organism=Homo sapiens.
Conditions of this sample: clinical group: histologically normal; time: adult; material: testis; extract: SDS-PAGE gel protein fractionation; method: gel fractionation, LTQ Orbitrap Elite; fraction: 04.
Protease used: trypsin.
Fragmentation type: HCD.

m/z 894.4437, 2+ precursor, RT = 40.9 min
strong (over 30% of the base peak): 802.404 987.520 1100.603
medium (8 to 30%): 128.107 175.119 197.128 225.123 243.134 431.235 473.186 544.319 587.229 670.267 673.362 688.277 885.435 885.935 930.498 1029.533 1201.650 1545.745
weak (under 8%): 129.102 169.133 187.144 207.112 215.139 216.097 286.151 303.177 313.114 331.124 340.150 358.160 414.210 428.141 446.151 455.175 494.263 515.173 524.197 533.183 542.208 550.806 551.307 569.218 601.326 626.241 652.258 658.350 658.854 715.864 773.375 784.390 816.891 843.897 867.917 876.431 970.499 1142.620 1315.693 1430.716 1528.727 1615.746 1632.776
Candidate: (+42.01)-LSDDNTIGKEEIQQR
How sure: 99%
Chemical formula: C73H122N22O30
Calculated mass: 1786.8697 Da
Mass error: +1.7 ppm
Protein's organism: Homo sapiens
Fragment annotation: 987.52 -> y8; 802.40 -> y6; 1100.60 -> y9; 670.27 -> b6-H2O; 225.12 -> b2-H2O; 128.11 -> a1; 885.94 -> prec-H2O++ 13C; 431.24 -> y3; 673.36 -> y5; 544.32 -> y4; 885.44 -> prec-H2O++; 1201.65 -> y10; 688.28 -> b6; 175.12 -> y1; 930.50 -> y7; 473.19 -> b4; 243.13 -> b2; 1545.75 -> y13; 587.23 -> b5; 1315.69 -> y11; 303.18 -> y2; 215.14 -> a2; 816.89 -> y14++; 216.10 -> internal-NT; 1430.72 -> y12; 970.50 -> y8-NH3; 601.33 -> y10++; 446.15 -> internal-DDNT; 658.85 -> y11++ 13C; 1528.73 -> y13-NH3; 773.38 -> y13++; 358.16 -> b3; 340.15 -> b3-H2O; 1632.78 -> y14; 494.26 -> y8++; 658.35 -> y11++; 331.12 -> internal-DNT; 313.11 -> internal-DNT-H2O; 569.22 -> b5-H2O; 414.21 -> y3-NH3; 784.39 -> y6-H2O; 1615.75 -> y14-NH3; 455.18 -> b4-H2O; 715.86 -> y12++; 286.15 -> y2-NH3; 550.81 -> y9++